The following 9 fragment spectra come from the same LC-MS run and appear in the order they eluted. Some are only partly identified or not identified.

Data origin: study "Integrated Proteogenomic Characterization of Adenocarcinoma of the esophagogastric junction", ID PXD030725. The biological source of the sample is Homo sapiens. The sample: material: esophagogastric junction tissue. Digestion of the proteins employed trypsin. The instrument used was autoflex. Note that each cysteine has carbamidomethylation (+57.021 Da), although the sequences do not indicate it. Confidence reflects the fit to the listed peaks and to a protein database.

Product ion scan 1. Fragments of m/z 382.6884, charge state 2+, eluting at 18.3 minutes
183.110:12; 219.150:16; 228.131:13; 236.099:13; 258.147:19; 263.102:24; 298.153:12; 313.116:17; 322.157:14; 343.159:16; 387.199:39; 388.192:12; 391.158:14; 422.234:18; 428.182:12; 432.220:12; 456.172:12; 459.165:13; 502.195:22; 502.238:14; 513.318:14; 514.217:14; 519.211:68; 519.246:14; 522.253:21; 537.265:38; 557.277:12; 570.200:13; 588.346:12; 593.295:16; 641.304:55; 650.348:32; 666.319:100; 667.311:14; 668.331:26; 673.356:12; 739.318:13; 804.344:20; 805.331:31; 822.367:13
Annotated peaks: none
Candidates, best first: no peptide assigned

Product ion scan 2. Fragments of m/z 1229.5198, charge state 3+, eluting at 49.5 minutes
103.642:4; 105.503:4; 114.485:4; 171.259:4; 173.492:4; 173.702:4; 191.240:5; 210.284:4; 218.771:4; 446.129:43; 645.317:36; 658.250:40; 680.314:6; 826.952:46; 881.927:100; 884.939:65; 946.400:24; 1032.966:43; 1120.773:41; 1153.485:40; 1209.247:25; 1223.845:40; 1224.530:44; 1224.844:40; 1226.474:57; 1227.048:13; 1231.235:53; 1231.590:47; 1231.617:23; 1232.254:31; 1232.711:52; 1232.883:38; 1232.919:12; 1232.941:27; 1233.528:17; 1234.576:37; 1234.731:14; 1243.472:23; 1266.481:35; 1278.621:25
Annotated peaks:
1223.85	prec-NH3+++
645.32	y_5
946.40	y_8
1231.62	b_11
Candidates, best first: {"MVTALGTHWHPEHFCCVSCGEPFGDEGFHER": "tentative, 60%"}

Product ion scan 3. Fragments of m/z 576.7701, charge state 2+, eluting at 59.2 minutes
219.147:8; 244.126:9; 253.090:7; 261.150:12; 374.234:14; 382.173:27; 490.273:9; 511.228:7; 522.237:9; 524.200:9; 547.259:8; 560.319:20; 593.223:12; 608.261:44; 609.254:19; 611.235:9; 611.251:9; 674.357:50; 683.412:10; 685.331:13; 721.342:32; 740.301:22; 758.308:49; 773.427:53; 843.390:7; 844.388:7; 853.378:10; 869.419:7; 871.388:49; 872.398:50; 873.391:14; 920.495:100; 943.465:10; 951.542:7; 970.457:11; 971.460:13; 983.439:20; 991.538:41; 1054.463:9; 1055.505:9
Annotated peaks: none
Candidates, best first: no confident match

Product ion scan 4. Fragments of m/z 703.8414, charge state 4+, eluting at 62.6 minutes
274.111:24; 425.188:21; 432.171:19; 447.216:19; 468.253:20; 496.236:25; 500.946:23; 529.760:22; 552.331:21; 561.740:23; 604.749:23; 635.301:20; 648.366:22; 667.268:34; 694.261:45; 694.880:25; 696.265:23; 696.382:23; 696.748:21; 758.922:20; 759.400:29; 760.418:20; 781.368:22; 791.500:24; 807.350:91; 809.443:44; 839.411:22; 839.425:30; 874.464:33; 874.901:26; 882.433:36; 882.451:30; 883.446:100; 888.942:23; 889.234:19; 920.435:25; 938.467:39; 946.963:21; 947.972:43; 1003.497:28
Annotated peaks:
807.35	b_6
694.26	b_5
938.47	y_16-NH3++
874.46	y_7
882.45	y_15++
759.40	y_6-H2O
1003.50	y_17++
694.88	y_12++
920.44	b_7
648.37	y_5
946.96	y_16++
758.92	y_13++
432.17	b_3
Candidates, best first: {"M(ox)HFDFLIESCQVGMVKPEPQIYK": "good, 90%"}
Modifications: oxidation on M1 | Cleavages seen: 9 of 22 | From protein: Bifunctional epoxide hydrolase 2 (EPHX2, P34913) | Order taken from the database: M1-F3, D4-F5, S9-C10, V12-K16, P17-E18, P19-K23

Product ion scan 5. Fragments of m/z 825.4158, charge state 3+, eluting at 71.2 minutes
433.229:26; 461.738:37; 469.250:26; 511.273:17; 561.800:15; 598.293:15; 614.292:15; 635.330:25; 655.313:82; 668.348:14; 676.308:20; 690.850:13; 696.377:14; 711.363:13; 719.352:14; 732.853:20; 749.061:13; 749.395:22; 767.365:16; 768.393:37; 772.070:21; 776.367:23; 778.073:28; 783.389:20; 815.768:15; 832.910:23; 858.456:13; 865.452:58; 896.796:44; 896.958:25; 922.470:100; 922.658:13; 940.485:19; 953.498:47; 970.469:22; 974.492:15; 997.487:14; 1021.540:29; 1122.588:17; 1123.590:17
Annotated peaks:
922.47	y_7
461.74	y_7++
767.37	b_7-NH3
Candidates, best first: {"VQEKPDSPGGSTQIQRYLDAER": "speculative, 25%"}

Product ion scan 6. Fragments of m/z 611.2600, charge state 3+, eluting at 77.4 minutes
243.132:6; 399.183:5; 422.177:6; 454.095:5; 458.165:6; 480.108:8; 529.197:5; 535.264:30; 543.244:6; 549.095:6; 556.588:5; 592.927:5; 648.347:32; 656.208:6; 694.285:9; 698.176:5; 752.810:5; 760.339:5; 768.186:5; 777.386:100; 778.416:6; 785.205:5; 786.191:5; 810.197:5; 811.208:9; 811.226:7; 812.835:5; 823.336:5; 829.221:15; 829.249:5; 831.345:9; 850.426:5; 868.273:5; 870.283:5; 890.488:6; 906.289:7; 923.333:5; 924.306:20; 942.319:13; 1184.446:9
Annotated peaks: none
Candidates, best first: unknown

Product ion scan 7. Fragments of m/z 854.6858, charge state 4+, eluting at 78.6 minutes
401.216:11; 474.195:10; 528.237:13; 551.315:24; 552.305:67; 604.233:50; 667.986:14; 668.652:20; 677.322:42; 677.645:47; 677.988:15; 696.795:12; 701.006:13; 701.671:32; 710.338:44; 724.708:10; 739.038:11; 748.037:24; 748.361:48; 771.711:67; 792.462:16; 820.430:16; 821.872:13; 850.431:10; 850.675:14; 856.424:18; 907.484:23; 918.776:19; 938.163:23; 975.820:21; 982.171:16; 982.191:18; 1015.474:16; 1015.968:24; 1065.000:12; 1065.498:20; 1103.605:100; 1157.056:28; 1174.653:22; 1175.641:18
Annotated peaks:
1103.61	y_10
552.31	y_10++
771.71	b_20+++
604.23	b_5
710.34	b_18+++
677.32	b_17+++
1157.06	b_20++
551.32	y_5
1015.97	b_17++ M+1
748.04	b_19+++
938.16	y_25+++
907.48	y_8
1174.65	y_11
1065.50	b_18++ M+1
1015.47	b_17++
792.46	y_7
850.68	prec-NH3++++ M+1
821.87	b_14++
1065.00	b_18++
696.80	b_12++
850.43	prec-NH3++++
Candidates, best first: {"MGFHMPPFCSISHLHLHVLAPVDQLGFLSK": "good, 90%"}
Modifications: only the fixed ones | Cleavages seen: 10 of 29 | From protein: Adenosine 5'-monophosphoramidase HINT3 (HINT3, Q9NQE9) | Order taken from the database: M1-M5, P6-S12, H13-L14, H15-H17, P21-V22, Q24-L25, G26-K30

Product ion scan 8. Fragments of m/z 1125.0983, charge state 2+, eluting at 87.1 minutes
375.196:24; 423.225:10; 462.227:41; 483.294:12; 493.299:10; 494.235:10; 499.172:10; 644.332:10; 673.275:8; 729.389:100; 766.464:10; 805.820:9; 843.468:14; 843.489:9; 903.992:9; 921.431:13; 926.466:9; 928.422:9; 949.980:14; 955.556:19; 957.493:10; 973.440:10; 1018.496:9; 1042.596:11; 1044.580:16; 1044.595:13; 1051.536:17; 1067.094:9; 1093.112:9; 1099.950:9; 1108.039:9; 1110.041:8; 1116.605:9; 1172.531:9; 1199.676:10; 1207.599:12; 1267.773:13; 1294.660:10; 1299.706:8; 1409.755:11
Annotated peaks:
729.39	y_7
462.23	y_4
375.20	y_3
955.56	y_9
1051.54	b_9
1207.60	b_11
1042.60	y_10
1294.66	b_12
1093.11	prec-CH4SO++
1116.61	prec-NH3++
1299.71	y_13
Candidates, best first: {"VLGLCM(ox)FLTGVSLLPAVSAER": "good, 90%"}
Modifications: oxidation on M6 | Cleavages seen: 7 of 20 | From protein: Mas-related G-protein coupled receptor member F (MRGPRF, Q96AM1) | Order taken from the database: V1-L8, G10-V11, P15-V17, A19-R21

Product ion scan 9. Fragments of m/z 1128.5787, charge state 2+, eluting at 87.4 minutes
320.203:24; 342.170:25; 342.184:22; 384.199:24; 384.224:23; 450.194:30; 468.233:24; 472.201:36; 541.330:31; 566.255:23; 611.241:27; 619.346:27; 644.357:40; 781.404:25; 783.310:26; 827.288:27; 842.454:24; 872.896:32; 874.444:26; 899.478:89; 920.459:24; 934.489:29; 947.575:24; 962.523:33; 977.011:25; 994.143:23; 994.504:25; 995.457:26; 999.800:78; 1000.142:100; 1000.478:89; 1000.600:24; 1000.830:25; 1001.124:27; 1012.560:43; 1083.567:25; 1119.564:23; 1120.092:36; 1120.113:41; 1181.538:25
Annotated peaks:
899.48	y_9
1012.56	y_10
644.36	y_6
541.33	b_6
842.45	y_8
1119.56	prec-H2O++
Candidates, best first: {"TVGGILDFYMFLGPTPEVATK": "good, 90%"}
Modifications: none | Cleavages seen: 5 of 20 | From protein: Sucrase-isomaltase, intestinal (SI, P14410) | Order taken from the database: T1-L6, D7-F11, P14-T15, P16-K21